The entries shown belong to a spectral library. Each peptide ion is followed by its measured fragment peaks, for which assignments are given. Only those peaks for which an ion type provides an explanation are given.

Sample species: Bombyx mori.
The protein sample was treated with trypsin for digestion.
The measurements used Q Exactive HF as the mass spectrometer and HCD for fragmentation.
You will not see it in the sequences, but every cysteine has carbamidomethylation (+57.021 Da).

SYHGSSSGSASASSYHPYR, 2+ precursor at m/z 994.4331
• 175.1191, 29 <y1>
• 195.0880, 31 <int(HG)>
• 370.1517, 43 <b3-H2O>
• 388.1623, 64 <b3>
• 435.2358, 68 <y3>
• 445.1836, 21 <b4>
• 532.2161, 15 <b5>
• 572.2950, 21 <y4>
• 860.3773, 14 <y17-H2O++>
• 860.8785, 21 <y17-NH3++>
• 869.3840, 88 <y17++>
• 909.4214, 18 <y7>
• 980.4608, 16 <y8>
• 985.4277, 24 <prec-H2O++>
• 985.9283, 37 <prec-H2O++ iso1>
• 1067.4927, 27 <y9>
• 1138.5320, 19 <y10>
• 1225.5618, 15 <y11>
• 1282.5835, 37 <y12>
• 1369.6165, 32 <y13>
• 1456.6483, 37 <y14>
• 1543.6794, 38 <y15>
• 1553.6281, 20 <b16>
• 1600.7017, 100 <y16>
Certainty: high

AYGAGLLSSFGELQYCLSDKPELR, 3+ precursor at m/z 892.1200
• 120.0811, 74 <immonium F>
• 136.0760, 100 <immonium Y>
• 175.1194, 21 <y1>
• 201.1243, 13 <int(LS)>
• 207.1136, 42 <a2>
• 235.1083, 19 <b2>
• 242.1508, 11 <int(LQ)>
• 271.1773, 10 <y2-NH3>
• 288.2040, 15 <y2>
• 292.1300, 36 <b3>
• 505.2785, 16 <a6>
• 514.3002, 26 <y4>
• 533.2737, 17 <b6>
• 642.3954, 29 <y5>
• 646.3591, 11 <b7>
• 844.4586, 15 <y7>
• 854.4268, 17 <y14++>
• 886.4450, 15 <prec-NH3+++>
• 927.9617, 12 <y15++>
• 928.4597, 18 <y15++ iso1>
• 971.4767, 25 <y16++>
• 1014.9921, 56 <y17++>
• 1071.5348, 51 <y18++>
• 1117.5708, 22 <y9>
• 1156.5895, 27 <y20++>
• 1220.6194, 16 <y22++>
• 1280.6349, 31 <y10>
• 1408.6949, 17 <y11>
• 1521.7740, 10 <y12>
• 1522.7793, 10 <y12 iso1>
Certainty: high

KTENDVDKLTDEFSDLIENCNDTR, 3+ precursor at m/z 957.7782
• 120.0815, 100 <immonium F>
• 175.1200, 35 <y1>
• 217.0836, 13 <int(TD)>
• 245.0784, 12 <int(DE)>
• 276.1683, 63 <y2>
• 630.3136, 15 <b11++>
• 665.2705, 17 <y5>
• 687.3355, 15 <b6>
• 779.3148, 51 <y6>
• 802.3613, 23 <b7>
• 860.3975, 13 <b15-H2O++>
• 869.4003, 41 <b15++>
• 908.3573, 93 <y7>
• 912.4478, 23 <b8-H2O>
• 925.9421, 19 <b16++>
• 952.1047, 21 <prec-NH3+++>
• 982.4852, 16 <b17++>
• 1021.4424, 55 <y8>
• 1134.5278, 21 <y9>
• 1249.5521, 15 <y10>
• 1336.5873, 20 <y11>
Certainty: high